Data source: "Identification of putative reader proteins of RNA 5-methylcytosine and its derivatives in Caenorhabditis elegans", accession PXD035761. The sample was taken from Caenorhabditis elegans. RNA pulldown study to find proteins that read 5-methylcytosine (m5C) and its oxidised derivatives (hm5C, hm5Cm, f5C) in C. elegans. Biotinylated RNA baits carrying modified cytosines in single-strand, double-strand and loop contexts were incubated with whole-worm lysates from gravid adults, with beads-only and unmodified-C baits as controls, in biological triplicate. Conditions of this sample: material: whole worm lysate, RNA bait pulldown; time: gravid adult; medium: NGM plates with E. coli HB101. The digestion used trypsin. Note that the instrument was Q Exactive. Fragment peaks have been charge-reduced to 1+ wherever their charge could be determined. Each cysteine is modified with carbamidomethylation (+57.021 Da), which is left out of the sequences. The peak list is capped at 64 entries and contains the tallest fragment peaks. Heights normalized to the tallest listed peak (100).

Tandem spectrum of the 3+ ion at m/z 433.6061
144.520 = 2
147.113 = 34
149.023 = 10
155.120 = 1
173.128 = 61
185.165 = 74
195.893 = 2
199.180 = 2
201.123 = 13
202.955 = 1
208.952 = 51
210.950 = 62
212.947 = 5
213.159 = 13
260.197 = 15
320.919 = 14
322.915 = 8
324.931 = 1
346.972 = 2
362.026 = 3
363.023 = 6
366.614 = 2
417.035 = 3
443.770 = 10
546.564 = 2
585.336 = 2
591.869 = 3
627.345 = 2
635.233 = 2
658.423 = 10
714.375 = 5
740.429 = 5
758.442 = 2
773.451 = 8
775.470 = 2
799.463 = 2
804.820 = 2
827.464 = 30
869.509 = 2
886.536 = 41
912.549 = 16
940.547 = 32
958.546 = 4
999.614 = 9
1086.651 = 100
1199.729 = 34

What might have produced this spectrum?
VLSILDRELLK
Est. probability: 90%

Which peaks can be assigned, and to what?
147.113 [y1] | 260.197 [y2] | 658.423 [y5] | 773.451 [y6] | 886.536 [y7] | 443.770 [y7^2] | 999.614 [y8] | 1086.651 [y9] | 1199.729 [y10] | 213.159 [b2] | 869.509 [y7-17] | 185.165 [a2] | 173.128 [int(LS-28)] | 201.123 [int(LS)]

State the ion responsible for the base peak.
What appears at m/z 1086.651 is y9, namely the last 9 residues (SILDRELLK), charge 1+.

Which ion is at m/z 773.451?
At m/z 773.451 the ion is y6, which denotes the last 6 residues (DRELLK), charge 1+.